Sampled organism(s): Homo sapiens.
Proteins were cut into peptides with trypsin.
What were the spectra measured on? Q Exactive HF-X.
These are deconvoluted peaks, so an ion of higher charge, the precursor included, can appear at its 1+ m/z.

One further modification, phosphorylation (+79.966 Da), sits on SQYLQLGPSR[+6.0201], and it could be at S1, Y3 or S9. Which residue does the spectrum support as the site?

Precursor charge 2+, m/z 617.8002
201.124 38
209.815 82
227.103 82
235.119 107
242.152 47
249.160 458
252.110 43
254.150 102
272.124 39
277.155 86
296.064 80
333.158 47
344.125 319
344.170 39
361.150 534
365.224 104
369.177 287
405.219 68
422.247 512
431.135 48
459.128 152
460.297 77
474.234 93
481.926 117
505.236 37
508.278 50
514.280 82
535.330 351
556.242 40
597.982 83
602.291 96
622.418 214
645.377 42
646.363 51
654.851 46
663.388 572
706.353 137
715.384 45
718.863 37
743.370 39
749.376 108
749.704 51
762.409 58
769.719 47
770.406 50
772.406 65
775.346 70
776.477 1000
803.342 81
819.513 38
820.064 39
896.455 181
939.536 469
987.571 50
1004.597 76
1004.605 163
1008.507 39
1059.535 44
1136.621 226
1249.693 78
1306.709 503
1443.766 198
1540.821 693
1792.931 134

The ion evidence from b(2) at 296.064 and y(8) at 939.536 matches a modified S1 and not a modification on Y3. Judged by y(4) at 422.247, y(6) at 663.388 and y(7) at 776.477, the fit is to S1 and not to S9. The modification is on S1: S[+79.9663]QYLQLGPSR[+6.0201].

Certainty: very strong, 99%
Assignments: 365.22 -> y(3), 422.25 -> y(4), 535.33 -> y(5), 663.39 -> y(6), 776.48 -> y(7), 939.54 -> y(8), 296.06 -> b(2), 459.13 -> b(3), 405.22 -> y(4)-NH3, 645.38 -> y(6)-H2O, 646.36 -> y(6)-NH3, 361.15 -> b(3)-H3PO4, 474.23 -> b(4)-H3PO4, 602.29 -> b(5)-H3PO4, 715.38 -> b(6)-H3PO4, 772.41 -> b(7)-H3PO4, 431.14 -> a(3), 242.15 -> int LQ, 249.16 -> int YL-CO, 277.16 -> int YL